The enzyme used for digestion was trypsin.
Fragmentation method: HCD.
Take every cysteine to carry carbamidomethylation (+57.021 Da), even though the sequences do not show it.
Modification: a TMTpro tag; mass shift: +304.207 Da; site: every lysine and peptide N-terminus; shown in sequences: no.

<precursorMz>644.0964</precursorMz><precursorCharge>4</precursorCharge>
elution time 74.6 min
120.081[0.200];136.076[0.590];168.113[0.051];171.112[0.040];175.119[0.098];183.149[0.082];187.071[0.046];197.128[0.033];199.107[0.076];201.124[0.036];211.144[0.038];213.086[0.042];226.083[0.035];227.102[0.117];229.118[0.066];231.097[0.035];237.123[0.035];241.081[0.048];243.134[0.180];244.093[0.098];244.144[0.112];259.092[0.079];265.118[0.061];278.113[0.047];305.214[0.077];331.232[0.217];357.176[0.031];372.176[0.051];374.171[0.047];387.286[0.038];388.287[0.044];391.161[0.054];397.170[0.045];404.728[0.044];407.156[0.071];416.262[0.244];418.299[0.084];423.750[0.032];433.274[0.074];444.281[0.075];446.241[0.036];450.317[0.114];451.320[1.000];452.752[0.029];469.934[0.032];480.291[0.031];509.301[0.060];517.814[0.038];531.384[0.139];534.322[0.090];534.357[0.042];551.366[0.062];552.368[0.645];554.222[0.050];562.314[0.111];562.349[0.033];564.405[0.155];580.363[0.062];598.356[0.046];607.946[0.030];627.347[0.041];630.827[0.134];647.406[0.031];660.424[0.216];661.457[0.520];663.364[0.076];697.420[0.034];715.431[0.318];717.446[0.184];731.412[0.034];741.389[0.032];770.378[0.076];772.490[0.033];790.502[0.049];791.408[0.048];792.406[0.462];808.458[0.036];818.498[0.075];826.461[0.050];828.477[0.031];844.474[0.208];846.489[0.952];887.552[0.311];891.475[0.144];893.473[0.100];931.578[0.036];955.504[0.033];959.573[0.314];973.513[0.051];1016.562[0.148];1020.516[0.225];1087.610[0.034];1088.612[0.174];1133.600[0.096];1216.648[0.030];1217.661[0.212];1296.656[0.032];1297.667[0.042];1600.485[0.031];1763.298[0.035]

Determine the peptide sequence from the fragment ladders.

The precursor ion (m/z 644.0964, charge 4+) has a neutral mass of 2572.356 Da.

y ions: C-terminus first, starting mass water plus a proton (19.018):
y1 451.320: +432.302 = K(+304.21)
y2 564.405: +113.085 = L/I
y3 661.457: +97.052 = P
y4 790.502: +129.045 = E
y5 887.552: +97.050 = P
The gap from the last y ion to the whole peptide (MH+) is 1685.81, which corresponds to a gap that this step does not resolve

The b-ion series, read from the N-terminus, with a start of 1.007 (one proton):
b1 433.274: +432.267 = Q with the terminal +304.21
b2 562.314: +129.040 = E
b3 663.364: +101.050 = T
b4 792.406: +129.042 = E
b5 891.475: +99.069 = V
b6 1020.516: +129.041 = E
b7 1133.600: +113.084 = L/I
b8 1296.656: +163.056 = Y

From b 1296.656, y 887.552 and the neutral mass: 390.16 = a gap that this step does not resolve

That gives QETEVELY[390.16]PEPLK; these steps do not settle the rest. Any L could be I.

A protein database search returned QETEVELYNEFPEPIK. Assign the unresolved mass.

NEF accounts for the 390.16 gap (calc. 390.154).
Peptide mass: 2572.356 Da (calculated).

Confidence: confident
Annotated peaks: imm(F) = 120.081; imm(Y) = 136.076; tag ion = 305.214; y3(2+) = 331.232; int EFP = 374.171; int NEF = 391.161; int YNE = 407.156; b1 = 433.274; y5(2+) = 444.281; y1 = 451.320; y6-NH3(2+) = 509.301; y6(2+) = 517.814; a2 = 534.322; int YNEF = 554.222; b2 = 562.314; y2 = 564.405; y3 = 661.457; b3 = 663.364; y4-H2O = 772.490; y4 = 790.502; b4 = 792.406; y5 = 887.552; b5 = 891.475; b6 = 1020.516; b7 = 1133.600; b8 = 1296.656; b8 13C = 1297.667